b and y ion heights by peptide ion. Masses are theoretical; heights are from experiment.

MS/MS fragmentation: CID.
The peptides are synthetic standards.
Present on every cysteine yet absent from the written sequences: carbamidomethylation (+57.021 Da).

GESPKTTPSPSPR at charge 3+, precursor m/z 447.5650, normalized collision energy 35
m/z: 456.26; Int: 1000 y4
m/z: 320.67; Int: 968 y6²⁺
m/z: 577.81; Int: 579 y11²⁺
m/z: 701.35; Int: 537 b7
m/z: 228.63; Int: 505 y4²⁺
m/z: 534.30; Int: 358 y10²⁺
m/z: 187.07; Int: 337 b2
m/z: 421.72; Int: 337 y8²⁺
m/z: 274.10; Int: 168 b3
m/z: 885.43; Int: 126 b9
m/z: 359.20; Int: 95 y3
m/z: 543.29; Int: 95 y5
m/z: 399.70; Int: 74 b8²⁺
m/z: 640.34; Int: 74 y6
m/z: 272.17; Int: 63 y2
m/z: 351.18; Int: 63 b7²⁺
m/z: 535.26; Int: 63 b11²⁺
m/z: 371.16; Int: 42 b4
m/z: 175.12; Int: 21 y1
m/z: 491.75; Int: 21 b10²⁺
m/z: 583.79; Int: 21 b12²⁺
m/z: 600.30; Int: 21 b6
m/z: 642.33; Int: 11 y12²⁺

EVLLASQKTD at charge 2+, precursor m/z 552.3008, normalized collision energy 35
m/z: 649.32; Int: 1000 y6
m/z: 578.28; Int: 910 y5
m/z: 526.32; Int: 440 b5
m/z: 485.78; Int: 410 b9²⁺
m/z: 762.40; Int: 400 y7
m/z: 438.25; Int: 320 y8²⁺
m/z: 455.29; Int: 260 b4
m/z: 869.51; Int: 260 b8
m/z: 875.48; Int: 260 y8
m/z: 342.20; Int: 250 b3
m/z: 235.09; Int: 240 y2
m/z: 363.19; Int: 190 y3
m/z: 491.25; Int: 180 y4
m/z: 229.12; Int: 160 b2
m/z: 435.26; Int: 120 b8²⁺
m/z: 741.41; Int: 110 b7
m/z: 970.56; Int: 80 b9
m/z: 613.36; Int: 70 b6
m/z: 325.16; Int: 50 y6²⁺
m/z: 381.70; Int: 30 y7²⁺

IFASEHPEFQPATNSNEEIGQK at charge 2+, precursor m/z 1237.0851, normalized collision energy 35
m/z: 1287.62; Int: 1000 y12
m/z: 1186.55; Int: 900 b10
m/z: 1788.84; Int: 600 y16
m/z: 685.33; Int: 460 b6
m/z: 963.45; Int: 220 y17²⁺
m/z: 1018.48; Int: 170 y9
m/z: 1119.53; Int: 170 y10
m/z: 911.43; Int: 160 b8
m/z: 1058.49; Int: 160 b9
m/z: 1071.49; Int: 150 y19²⁺
m/z: 1107.01; Int: 140 y20²⁺
m/z: 904.44; Int: 110 y8
m/z: 574.32; Int: 100 y5
m/z: 1562.74; Int: 100 y14
m/z: 1180.54; Int: 90 y21²⁺
m/z: 1354.64; Int: 90 b12
m/z: 1770.81; Int: 90 b16
m/z: 1190.56; Int: 70 y11
m/z: 1415.68; Int: 70 y13
m/z: 1569.73; Int: 70 b14
m/z: 782.38; Int: 60 b7
m/z: 1283.61; Int: 60 b11
m/z: 1899.85; Int: 60 b17
m/z: 445.28; Int: 50 y4
m/z: 1455.69; Int: 50 b13
m/z: 1691.79; Int: 50 y15
m/z: 894.92; Int: 40 y16²⁺
m/z: 950.43; Int: 40 b17²⁺
m/z: 1027.97; Int: 40 y18²⁺
m/z: 703.36; Int: 30 y6
m/z: 817.41; Int: 30 y7
m/z: 885.91; Int: 30 b16²⁺
m/z: 1014.95; Int: 30 b18²⁺
m/z: 1164.03; Int: 30 b21²⁺
m/z: 548.27; Int: 20 b5
m/z: 642.31; Int: 20 b11²⁺
m/z: 1656.77; Int: 20 b15
m/z: 1925.90; Int: 20 y17
m/z: 1100.00; Int: 10 b20²⁺

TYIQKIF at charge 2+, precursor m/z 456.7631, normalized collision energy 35
m/z: 648.41; Int: 1000 y5
m/z: 265.12; Int: 490 b2
m/z: 747.44; Int: 420 b6
m/z: 535.32; Int: 250 y4
m/z: 166.09; Int: 200 y1
m/z: 378.20; Int: 110 b3
m/z: 407.27; Int: 80 y3
m/z: 324.71; Int: 70 y5²⁺
m/z: 634.36; Int: 60 b5
m/z: 374.22; Int: 50 b6²⁺
m/z: 279.17; Int: 30 y2
m/z: 406.24; Int: 30 y6²⁺
m/z: 506.26; Int: 30 b4
m/z: 811.47; Int: 10 y6

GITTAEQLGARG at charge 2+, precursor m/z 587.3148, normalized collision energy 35
m/z: 549.80; Int: 1000 b11²⁺
m/z: 730.38; Int: 230 y7
m/z: 360.20; Int: 210 y4
m/z: 801.42; Int: 190 y8
m/z: 814.43; Int: 160 b8
m/z: 502.26; Int: 150 y10²⁺
m/z: 373.21; Int: 120 b4
m/z: 473.28; Int: 100 y5
m/z: 303.18; Int: 70 y3
m/z: 601.34; Int: 70 y6
m/z: 871.45; Int: 60 b9
m/z: 902.47; Int: 60 y9
m/z: 942.49; Int: 60 b10
m/z: 444.25; Int: 50 b5
m/z: 1003.52; Int: 50 y10
m/z: 232.14; Int: 40 y2
m/z: 701.35; Int: 40 b7
m/z: 558.80; Int: 30 y11²⁺
m/z: 573.29; Int: 30 b6
m/z: 272.16; Int: 20 b3
m/z: 451.74; Int: 20 y9²⁺

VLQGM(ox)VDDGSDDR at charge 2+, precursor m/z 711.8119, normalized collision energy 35
m/z: 605.74; Int: 1000 y11²⁺
m/z: 1082.41; Int: 571 y10
m/z: 779.28; Int: 508 y7
m/z: 878.35; Int: 270 y8
m/z: 662.28; Int: 254 y12²⁺
m/z: 664.25; Int: 254 y6
m/z: 549.23; Int: 190 y5
m/z: 644.34; Int: 175 b6
m/z: 290.15; Int: 127 y2
m/z: 874.40; Int: 127 b8
m/z: 1133.48; Int: 127 b11
m/z: 341.22; Int: 111 b3
m/z: 545.28; Int: 111 b5
m/z: 759.37; Int: 111 b7
m/z: 1210.46; Int: 111 y11
m/z: 405.17; Int: 79 y3
m/z: 492.20; Int: 79 y4
m/z: 1018.45; Int: 79 b10
m/z: 1025.38; Int: 79 y9
m/z: 398.24; Int: 32 b4
m/z: 513.20; Int: 32 y9²⁺
m/z: 931.42; Int: 32 b9
m/z: 1248.50; Int: 32 b12
m/z: 213.16; Int: 16 b2
m/z: 439.68; Int: 16 y8²⁺

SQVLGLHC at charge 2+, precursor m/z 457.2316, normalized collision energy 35
m/z: 698.37; Int: 1000 y6
m/z: 599.30; Int: 890 y5
m/z: 216.10; Int: 760 b2
m/z: 486.21; Int: 640 y4
m/z: 315.17; Int: 530 b3
m/z: 316.11; Int: 330 y2
m/z: 428.25; Int: 280 b4
m/z: 429.19; Int: 150 y3
m/z: 598.36; Int: 130 b6
m/z: 735.41; Int: 70 b7
m/z: 179.05; Int: 40 y1
m/z: 485.27; Int: 40 b5
m/z: 413.72; Int: 20 y7²⁺

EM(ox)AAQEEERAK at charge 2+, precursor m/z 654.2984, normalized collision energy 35
m/z: 632.34; Int: 1000 y5
m/z: 589.78; Int: 430 y10²⁺
m/z: 889.44; Int: 430 y7
m/z: 761.38; Int: 420 y6
m/z: 503.29; Int: 360 y4
m/z: 1031.51; Int: 350 y9
m/z: 516.26; Int: 340 y9²⁺
m/z: 374.25; Int: 260 y3
m/z: 960.47; Int: 250 y8
m/z: 1161.48; Int: 170 b10
m/z: 218.15; Int: 90 y2
m/z: 805.30; Int: 80 b7
m/z: 1090.45; Int: 80 b9
m/z: 277.09; Int: 60 b2
m/z: 934.35; Int: 60 b8
m/z: 348.12; Int: 50 b3
m/z: 419.16; Int: 50 b4
m/z: 480.74; Int: 50 y8²⁺
m/z: 547.22; Int: 50 b5
m/z: 581.25; Int: 50 b10²⁺
m/z: 445.22; Int: 40 y7²⁺
m/z: 545.73; Int: 40 b9²⁺
m/z: 676.26; Int: 40 b6
m/z: 1178.55; Int: 10 y10

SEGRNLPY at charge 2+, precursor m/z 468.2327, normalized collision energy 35
m/z: 657.33; Int: 1000 b6
m/z: 279.13; Int: 930 y2
m/z: 377.70; Int: 420 b7²⁺
m/z: 719.38; Int: 220 y6
m/z: 217.08; Int: 70 b2
m/z: 182.08; Int: 50 y1
m/z: 754.38; Int: 50 b7
m/z: 360.20; Int: 30 y6²⁺
m/z: 329.17; Int: 20 b6²⁺
m/z: 392.22; Int: 20 y3
m/z: 424.72; Int: 20 y7²⁺
m/z: 544.25; Int: 20 b5
m/z: 430.20; Int: 10 b4

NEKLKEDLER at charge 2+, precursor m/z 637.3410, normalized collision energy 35
m/z: 429.22; Int: 1000 b7²⁺
m/z: 580.32; Int: 920 y9²⁺
m/z: 417.25; Int: 650 y3
m/z: 902.49; Int: 500 y7
m/z: 372.19; Int: 490 b3
m/z: 661.32; Int: 370 y5
m/z: 789.41; Int: 310 y6
m/z: 857.44; Int: 270 b7
m/z: 532.27; Int: 210 y4
m/z: 485.27; Int: 150 b4
m/z: 1099.56; Int: 130 b9
m/z: 515.80; Int: 120 y8²⁺
m/z: 613.37; Int: 120 b5
m/z: 304.16; Int: 90 y2
m/z: 970.52; Int: 70 b8
m/z: 550.29; Int: 60 b9²⁺
m/z: 742.41; Int: 60 b6
m/z: 371.71; Int: 50 b6²⁺
m/z: 485.76; Int: 30 b8²⁺
m/z: 244.09; Int: 20 b2
m/z: 395.21; Int: 20 y6²⁺
m/z: 451.75; Int: 20 y7²⁺

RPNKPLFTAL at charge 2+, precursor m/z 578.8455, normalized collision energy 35
m/z: 513.30; Int: 1000 b9²⁺
m/z: 477.78; Int: 400 b8²⁺
m/z: 853.50; Int: 260 b7
m/z: 496.30; Int: 230 b4
m/z: 706.44; Int: 180 b6
m/z: 254.16; Int: 150 b2
m/z: 427.26; Int: 110 b7²⁺
m/z: 661.39; Int: 100 y6
m/z: 395.25; Int: 60 y7²⁺
m/z: 368.20; Int: 40 b3
m/z: 451.26; Int: 40 y4
m/z: 789.49; Int: 40 y7
m/z: 203.14; Int: 30 y2
m/z: 304.19; Int: 30 y3
m/z: 500.79; Int: 30 y9²⁺
m/z: 903.53; Int: 30 y8
m/z: 954.55; Int: 30 b8
m/z: 1000.58; Int: 30 y9
m/z: 353.72; Int: 20 b6²⁺
m/z: 452.27; Int: 20 y8²⁺
m/z: 564.34; Int: 20 y5
m/z: 1025.59; Int: 20 b9

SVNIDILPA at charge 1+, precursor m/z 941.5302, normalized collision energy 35
m/z: 755.43; Int: 1000 y7
m/z: 642.35; Int: 192 b6
m/z: 529.26; Int: 30 b5
m/z: 641.39; Int: 20 y6
m/z: 852.48; Int: 20 b8
m/z: 414.23; Int: 10 b4